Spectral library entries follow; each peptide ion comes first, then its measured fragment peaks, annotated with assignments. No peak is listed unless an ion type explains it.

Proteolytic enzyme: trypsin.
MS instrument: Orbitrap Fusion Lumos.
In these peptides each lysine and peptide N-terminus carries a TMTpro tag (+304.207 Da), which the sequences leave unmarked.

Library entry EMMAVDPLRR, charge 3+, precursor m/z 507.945
* 175.119 22 <y1>
* 262.669 13 <y4-NH3++>
* 271.181 100 <y4++>
* 305.214 11 <cleaved tag>
* 367.243 6 <PLR internal>
* 434.257 14 <b1>
* 524.330 19 <y4-NH3>
* 541.357 28 <y4>
* 565.298 17 <b2>
* 696.338 15 <b3>
* 767.373 18 <b4>
* 981.468 13 <b6>
Confidence: firm, 99%